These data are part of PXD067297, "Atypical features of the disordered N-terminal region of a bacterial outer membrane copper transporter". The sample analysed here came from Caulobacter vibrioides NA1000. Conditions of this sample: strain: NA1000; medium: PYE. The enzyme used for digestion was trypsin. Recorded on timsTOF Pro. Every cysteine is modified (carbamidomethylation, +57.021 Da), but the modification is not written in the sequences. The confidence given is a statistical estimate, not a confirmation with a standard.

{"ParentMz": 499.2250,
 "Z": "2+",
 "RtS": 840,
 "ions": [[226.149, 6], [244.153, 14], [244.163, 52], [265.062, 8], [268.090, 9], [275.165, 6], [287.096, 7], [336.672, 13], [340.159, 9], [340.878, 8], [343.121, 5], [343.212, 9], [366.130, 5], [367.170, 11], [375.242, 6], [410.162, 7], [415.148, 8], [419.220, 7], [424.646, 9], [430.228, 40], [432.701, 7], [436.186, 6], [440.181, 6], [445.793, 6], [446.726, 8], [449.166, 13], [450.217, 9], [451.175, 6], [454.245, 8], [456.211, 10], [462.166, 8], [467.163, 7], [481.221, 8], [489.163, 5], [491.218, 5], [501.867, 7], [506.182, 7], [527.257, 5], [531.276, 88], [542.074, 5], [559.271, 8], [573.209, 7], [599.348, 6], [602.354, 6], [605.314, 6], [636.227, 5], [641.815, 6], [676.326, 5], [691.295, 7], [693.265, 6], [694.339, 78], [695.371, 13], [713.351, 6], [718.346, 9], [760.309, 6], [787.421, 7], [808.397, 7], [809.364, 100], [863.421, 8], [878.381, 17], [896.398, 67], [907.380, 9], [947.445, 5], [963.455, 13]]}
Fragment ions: 244.163 is y2; 430.228 is y4; 531.276 is y5; 694.339 is y6; 809.364 is y7; 896.398 is y8; 676.326 is y6-H2O; 878.381 is y8-H2O; 449.166 is b4-H2O; 366.130 is SDY internal
Hits:
- TSDYTGQ(deam)PK, 0.98
Modified residues: deamidation on Q7
Chemical formula: C42H64N10O18
Monoisotopic mass: 996.4400 Da
Error: -4.6 ppm
Matched intensity: 54%
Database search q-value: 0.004
Neutral mass: 996.435 Da